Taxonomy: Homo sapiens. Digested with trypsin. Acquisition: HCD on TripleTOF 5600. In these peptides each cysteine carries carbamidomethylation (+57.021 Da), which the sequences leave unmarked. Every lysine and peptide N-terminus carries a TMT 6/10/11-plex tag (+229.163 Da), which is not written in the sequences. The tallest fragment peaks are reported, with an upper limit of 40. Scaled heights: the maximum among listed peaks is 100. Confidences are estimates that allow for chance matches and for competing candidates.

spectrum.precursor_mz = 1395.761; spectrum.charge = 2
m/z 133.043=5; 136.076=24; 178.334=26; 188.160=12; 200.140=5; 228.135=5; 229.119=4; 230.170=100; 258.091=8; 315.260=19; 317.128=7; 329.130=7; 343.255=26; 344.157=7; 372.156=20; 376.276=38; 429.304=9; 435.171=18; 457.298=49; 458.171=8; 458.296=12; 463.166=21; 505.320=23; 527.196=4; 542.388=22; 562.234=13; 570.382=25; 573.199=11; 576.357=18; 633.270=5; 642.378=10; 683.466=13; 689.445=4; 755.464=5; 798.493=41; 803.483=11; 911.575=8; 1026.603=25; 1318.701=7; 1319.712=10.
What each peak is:
* 376.276 = y(1) +K
* 505.320 = y(2) +E
* 576.357 = y(3) +A
* 689.445 = y(4) +I
* 803.483 = y(5) +N
* 343.255 = b(1) +L
* 457.298 = b(2) +N
* 570.382 = b(3) +L
* 683.466 = b(4) +L
* 798.493 = b(5) +D
* 911.575 = b(6) +L
* 1026.603 = b(7) +D
* 1318.701 = b(9) +YE
* 315.260 = a(1)
* 429.304 = a(2)
* 542.388 = a(3)
* 200.140 = internal NL-CO
* 228.135 = internal NL
* 229.119 = internal LD
* 136.076 = imm Y
* 230.170 = whole tag
* 1319.712 = b(9) iso1
Rank 1: LNLLDLDYELAEQLDNIAEK - 99%
Modifications: only the fixed ones
Explained intensity: 71%
Bond coverage: 13 of 19
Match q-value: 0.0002
Source protein: Collagen alpha-3(VI) chain (COL6A3, P12111)
Protein positions: 2008-2027
Species: Homo sapiens
Residues the ladder does not order: Y8-E9, L10-D15